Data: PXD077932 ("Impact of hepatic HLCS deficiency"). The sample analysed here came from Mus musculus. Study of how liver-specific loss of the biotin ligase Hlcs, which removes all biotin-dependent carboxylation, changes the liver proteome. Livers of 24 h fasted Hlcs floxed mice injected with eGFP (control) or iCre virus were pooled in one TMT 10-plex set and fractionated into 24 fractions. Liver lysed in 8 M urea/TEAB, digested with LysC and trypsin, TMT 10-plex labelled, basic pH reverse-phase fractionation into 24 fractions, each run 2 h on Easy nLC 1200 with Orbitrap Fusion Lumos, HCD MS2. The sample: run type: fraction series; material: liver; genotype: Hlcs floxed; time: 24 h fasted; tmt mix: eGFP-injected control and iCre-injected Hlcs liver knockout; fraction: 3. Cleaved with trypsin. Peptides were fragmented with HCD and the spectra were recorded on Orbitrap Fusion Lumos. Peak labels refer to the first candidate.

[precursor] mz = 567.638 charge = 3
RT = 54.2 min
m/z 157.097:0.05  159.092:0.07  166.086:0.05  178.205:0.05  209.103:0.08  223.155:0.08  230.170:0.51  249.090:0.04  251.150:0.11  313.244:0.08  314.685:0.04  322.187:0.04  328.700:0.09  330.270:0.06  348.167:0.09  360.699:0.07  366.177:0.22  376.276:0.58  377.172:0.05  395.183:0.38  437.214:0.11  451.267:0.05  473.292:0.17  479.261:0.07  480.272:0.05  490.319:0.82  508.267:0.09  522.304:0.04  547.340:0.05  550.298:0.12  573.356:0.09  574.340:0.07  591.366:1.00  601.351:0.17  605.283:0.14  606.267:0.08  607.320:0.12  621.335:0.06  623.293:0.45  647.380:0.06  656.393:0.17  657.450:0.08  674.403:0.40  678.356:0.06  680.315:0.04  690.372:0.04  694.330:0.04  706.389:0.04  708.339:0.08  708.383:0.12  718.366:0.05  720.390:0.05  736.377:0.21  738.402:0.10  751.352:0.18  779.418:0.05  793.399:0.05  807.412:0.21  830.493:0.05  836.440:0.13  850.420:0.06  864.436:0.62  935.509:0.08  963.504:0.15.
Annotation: 591.37 is y3, 490.32 is y2, 864.44 is b8, 376.28 is y1, 230.17 is cleaved tag, 623.29 is b5, 674.40 is y4-CH4SO, 395.18 is b3, 366.18 is int(HLD), 807.41 is b7, 736.38 is b6, 473.29 is y2-NH3, 963.50 is b9, 605.28 is b5-H2O, 836.44 is a8, 708.38 is a6, 251.15 is int(HL), 437.21 is int(AHLD), 738.40 is y4, 508.27 is b4, 573.36 is y3-H2O, 209.10 is int(AH), 223.16 is int(HL-CO), 935.51 is a9, 574.34 is y3-NH3, 360.70 is y4-H2O²⁺, 479.26 is int(HLDI), 159.09 is imm W, 377.17 is b3-H2O, 720.39 is y4-H2O, 480.27 is a4, 830.49 is y6-CH4SO, 779.42 is a7, 718.37 is b6-H2O, 157.10 is int(GV), 322.19 is int(AHL), 249.09 is int(M[Oxidation]T)
Best hit: WAHLDIAGVM[Oxidation]TNK[TMT6plex]
Assignment confidence: 99%
Modifications: oxidation on M10 and a TMT 6/10/11-plex tag on K13
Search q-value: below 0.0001
Taxon: Mus musculus
Neutral mass: 1699.892 Da
Order not fixed by the main ion series: W1-H3